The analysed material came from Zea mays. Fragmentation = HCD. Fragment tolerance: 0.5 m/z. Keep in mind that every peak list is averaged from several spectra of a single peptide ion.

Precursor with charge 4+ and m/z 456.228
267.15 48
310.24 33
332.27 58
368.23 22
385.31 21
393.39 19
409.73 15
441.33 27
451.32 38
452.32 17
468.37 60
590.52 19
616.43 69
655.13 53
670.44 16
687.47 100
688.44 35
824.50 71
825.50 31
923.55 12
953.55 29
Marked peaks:
| m/z | ion |
|---|---|
| 687.47 | y6 |
| 824.50 | y7 |
| 616.43 | y5 |
| 332.27 | y3 |
| 655.13 | y11++ |
| 451.32 | y4-H2O |
| 688.44 | y6 isotope |
| 825.50 | y7 isotope |
| 953.55 | y8 |
| 368.23 | b3-NH3 |
| 385.31 | b3 |
| 393.39 | y10-H2O+++ |
| 670.44 | y6-NH3 |
ID: WPTELELEHAFHQGK
Confidence: 0.99
Mods: none
Molecular formula: C84H120N22O24
Monoisotopic mass: 1820.8846 Da
Explained intensity: 71%
Bond coverage: 7 of 14
Stretches of unproven order: W1-T3, L5-L7, F11-H12, Q13-K15